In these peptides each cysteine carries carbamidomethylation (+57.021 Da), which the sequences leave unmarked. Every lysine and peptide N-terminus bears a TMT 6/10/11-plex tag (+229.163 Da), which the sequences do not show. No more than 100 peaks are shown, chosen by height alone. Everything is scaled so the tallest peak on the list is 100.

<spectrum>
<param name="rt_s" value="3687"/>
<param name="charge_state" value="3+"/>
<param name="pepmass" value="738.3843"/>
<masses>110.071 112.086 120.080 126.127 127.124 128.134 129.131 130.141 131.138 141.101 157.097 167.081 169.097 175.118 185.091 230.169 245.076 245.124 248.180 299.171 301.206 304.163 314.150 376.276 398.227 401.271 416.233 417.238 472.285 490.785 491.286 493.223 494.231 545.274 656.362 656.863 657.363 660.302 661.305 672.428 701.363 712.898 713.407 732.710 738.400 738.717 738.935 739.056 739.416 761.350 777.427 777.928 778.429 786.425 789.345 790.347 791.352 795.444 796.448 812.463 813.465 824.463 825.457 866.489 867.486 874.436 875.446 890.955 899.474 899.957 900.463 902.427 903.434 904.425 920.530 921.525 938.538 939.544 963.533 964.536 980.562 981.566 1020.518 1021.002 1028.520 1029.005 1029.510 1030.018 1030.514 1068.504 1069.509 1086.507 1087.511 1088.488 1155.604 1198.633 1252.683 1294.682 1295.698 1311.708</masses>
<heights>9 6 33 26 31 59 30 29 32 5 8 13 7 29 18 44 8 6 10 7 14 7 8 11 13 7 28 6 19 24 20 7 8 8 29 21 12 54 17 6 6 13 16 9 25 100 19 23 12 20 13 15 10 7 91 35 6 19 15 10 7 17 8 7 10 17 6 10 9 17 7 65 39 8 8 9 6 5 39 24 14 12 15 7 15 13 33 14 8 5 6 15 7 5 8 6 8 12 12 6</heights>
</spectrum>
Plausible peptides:
  ADEDELPSFPAPSRPLSR (confident)
Modified residues: only the fixed ones
Mass error: -0.7 ppm
Matched intensity: 69%
Cleavages seen: 11 of 17
Protein match: Protoheme IX farnesyltransferase, mitochondrial (Cox10, Q8CFY5)
Protein positions: 94-111
Species: Mus musculus
Observed mass: 2212.131 Da
Assigned peaks: 112.086 immonium R-17; 120.080 immonium F; 126.127 reporter; 127.124 reporter; 128.134 reporter; 129.131 reporter; 130.141 reporter; 131.138 reporter; 141.101 PA-28 internal; 157.097 PS-28 internal; 167.081 PS-18 internal; 169.097 PA internal; 175.118 y1; 185.091 PS internal; 230.169 tag ion; 245.076 DE internal; 245.124 y2-17; 301.206 b1; 398.227 b2-18; 416.233 b2; 417.238 b2 iso1; 472.285 y4; 490.785 y9^2; 491.286 y9^2 iso1; 545.274 b3; 656.362 y12^2; 656.863 y12^2 iso1; 657.363 y12^2 iso2; 660.302 b4; 661.305 b4 iso1; 712.898 y13^2; 732.710 p-17^3; 761.350 a5; 777.427 y14^2; 777.928 y14^2 iso1; 778.429 y14^2 iso2; 789.345 b5; 790.347 b5 iso1; 791.352 b5 iso2; 795.444 y7-17; 796.448 y7-17 iso1; 812.463 y7; 813.465 y7 iso1; 866.489 y8-17; 874.436 a6; 875.446 a6 iso1; 890.955 y16-17^2; 902.427 b6; 903.434 b6 iso1; 963.533 y9-17; 964.536 y9-17 iso1; 980.562 y9; 981.566 y9 iso1; 1068.504 b8-18; 1069.509 b8-18 iso1; 1086.507 b8; 1087.511 b8 iso1; 1294.682 y12-17; 1311.708 y12

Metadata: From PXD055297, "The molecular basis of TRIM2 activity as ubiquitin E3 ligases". Species in the dataset: Homo sapiens and Mus musculus. Conditions of this sample: method: TMT isobaric labelling, high pH reversed-phase fractionation, nanoLC-MS/MS DDA; fraction: fraction 7. enzyme=trypsin. Acquired with HCD fragmentation.